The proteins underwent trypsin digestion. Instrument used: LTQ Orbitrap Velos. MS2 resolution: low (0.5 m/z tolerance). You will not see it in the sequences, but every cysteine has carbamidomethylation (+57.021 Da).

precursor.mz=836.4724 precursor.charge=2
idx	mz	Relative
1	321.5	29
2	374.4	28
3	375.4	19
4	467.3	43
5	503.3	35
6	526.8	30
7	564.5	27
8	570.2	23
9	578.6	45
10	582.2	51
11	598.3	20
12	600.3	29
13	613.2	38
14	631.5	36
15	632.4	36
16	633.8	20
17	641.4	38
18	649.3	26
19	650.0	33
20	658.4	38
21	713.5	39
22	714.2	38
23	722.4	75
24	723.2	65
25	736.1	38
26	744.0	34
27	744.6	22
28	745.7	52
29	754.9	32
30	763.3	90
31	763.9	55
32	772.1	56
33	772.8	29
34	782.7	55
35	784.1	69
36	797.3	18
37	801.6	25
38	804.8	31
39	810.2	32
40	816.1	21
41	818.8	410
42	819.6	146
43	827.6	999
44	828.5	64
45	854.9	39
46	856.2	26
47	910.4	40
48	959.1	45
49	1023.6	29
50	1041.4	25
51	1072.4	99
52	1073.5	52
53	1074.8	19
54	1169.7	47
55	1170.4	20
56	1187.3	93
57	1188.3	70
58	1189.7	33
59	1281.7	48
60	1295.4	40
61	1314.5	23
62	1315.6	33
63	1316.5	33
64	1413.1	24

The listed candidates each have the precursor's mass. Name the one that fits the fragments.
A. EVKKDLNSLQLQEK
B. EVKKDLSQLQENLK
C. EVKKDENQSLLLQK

Option B, EVKKDLSQLQENLK.

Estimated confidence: 0.99
Peak identities:
503.3 → y4
582.2 → b5-18
613.2 → y5-18
763.3 → b13^2+ or y13-18^2+
827.6 → p-18^2+
910.4 → b8-18
1041.4 → b9
1072.4 → y9
1073.5 → y9 isotope
1170.4 → y10-17
1187.3 → y10
1188.3 → y10 isotope
1315.6 → y11
1316.5 → y11 isotope